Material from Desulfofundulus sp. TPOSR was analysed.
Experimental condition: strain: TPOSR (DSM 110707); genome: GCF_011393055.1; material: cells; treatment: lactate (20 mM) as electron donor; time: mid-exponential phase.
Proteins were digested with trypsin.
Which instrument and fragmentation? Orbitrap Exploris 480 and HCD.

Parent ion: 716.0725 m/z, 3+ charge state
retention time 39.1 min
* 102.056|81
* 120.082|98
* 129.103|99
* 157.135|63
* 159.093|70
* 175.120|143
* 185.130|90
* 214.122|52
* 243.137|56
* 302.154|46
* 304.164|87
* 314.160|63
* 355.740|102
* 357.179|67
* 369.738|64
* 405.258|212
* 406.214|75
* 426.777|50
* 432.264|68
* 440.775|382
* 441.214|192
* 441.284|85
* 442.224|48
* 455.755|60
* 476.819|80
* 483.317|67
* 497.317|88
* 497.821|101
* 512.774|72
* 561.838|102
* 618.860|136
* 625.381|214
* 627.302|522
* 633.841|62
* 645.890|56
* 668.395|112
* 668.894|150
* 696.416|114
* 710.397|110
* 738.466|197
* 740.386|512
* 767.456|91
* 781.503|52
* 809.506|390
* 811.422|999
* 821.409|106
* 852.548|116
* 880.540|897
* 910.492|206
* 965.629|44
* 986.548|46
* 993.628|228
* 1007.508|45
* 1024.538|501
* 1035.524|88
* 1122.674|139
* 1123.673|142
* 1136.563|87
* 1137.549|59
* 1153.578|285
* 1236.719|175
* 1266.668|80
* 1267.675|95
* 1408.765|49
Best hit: ILRGNALAALENVALWHER
Posterior probability: 99%
Not ruled out: none found
Modifications: none; Calculated mass: 2145.1807 Da; Error: +7.0 ppm; Share of listed intensity explained: 85%; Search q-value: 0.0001; Source protein: Adenylosuccinate lyase (SAMN02745219_02436, A0A1M6IVM6); Residues the ladder does not order: I1-A6, W16-H17
Fragment annotation:
175.12	y1
304.16	y2
627.30	y4
314.16	y4²⁺
740.39	y5
811.42	y6
406.21	y6²⁺
910.49	y7
455.76	y7²⁺
1024.54	y8
512.77	y8²⁺
1153.58	y9
1266.67	y10
633.84	y10²⁺
625.38	b6
738.47	b7
369.74	b7²⁺
809.51	b8
405.26	b8²⁺
880.54	b9
440.78	b9²⁺
993.63	b10
497.32	b10²⁺
1122.67	b11
561.84	b11²⁺
1236.72	b12
618.86	b12²⁺
668.40	b13²⁺
986.55	b18²⁺
1007.51	y8-NH3
1136.56	y9-NH3
432.26	b9-NH3²⁺
852.55	a9
965.63	a10
710.40	precursor-NH3³⁺
157.14	internal-AL-CO
185.13	internal-AL
214.12	internal-NV
243.14	internal-LE
357.18	internal-LEN
102.06	immonium E
159.09	immonium W
497.82	b10²⁺ iso1
668.89	b13²⁺ iso1
1123.67	b11 iso1
1267.68	y10 iso1